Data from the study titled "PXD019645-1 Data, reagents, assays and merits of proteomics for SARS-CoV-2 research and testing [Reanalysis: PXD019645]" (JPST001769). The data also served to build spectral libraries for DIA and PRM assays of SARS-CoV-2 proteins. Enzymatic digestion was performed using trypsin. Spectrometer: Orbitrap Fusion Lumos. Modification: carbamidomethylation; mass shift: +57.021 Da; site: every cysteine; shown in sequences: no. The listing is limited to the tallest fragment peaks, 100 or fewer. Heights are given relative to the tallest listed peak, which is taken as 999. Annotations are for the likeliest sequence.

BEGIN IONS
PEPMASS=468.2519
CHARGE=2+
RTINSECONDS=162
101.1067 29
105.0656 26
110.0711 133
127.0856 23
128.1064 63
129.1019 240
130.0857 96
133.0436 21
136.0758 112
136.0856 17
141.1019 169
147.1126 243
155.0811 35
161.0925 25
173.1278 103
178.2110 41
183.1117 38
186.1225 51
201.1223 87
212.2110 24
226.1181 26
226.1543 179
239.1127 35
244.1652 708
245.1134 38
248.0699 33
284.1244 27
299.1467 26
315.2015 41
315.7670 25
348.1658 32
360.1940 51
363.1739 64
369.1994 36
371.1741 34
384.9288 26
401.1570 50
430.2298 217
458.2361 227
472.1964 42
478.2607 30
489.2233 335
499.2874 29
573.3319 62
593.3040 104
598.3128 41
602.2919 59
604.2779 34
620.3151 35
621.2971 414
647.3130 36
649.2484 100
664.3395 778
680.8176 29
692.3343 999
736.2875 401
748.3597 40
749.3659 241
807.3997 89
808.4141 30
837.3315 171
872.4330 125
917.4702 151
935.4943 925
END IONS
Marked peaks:
* 101.1067 = imm. K
* 129.1019 = y1-18
* 130.0857 = y1-17
* 136.0758 = imm. Y
* 147.1126 = y1
* 226.1543 = y2-18
* 244.1652 = y2
* 315.2015 = y3
* 458.2361 = b4
* 478.2607 = y4
* 593.3040 = a5
* 621.2971 = b5
* 664.3395 = a6
* 692.3343 = b6
* 935.4943 = prec
Putative peptide: RATEYAPK, 95%
Mods: none; Molecular formula: C41H66N12O13; Intensity explained: 59%; Measured neutral mass: 934.489 Da; Order not shown by the fragments: R1-E4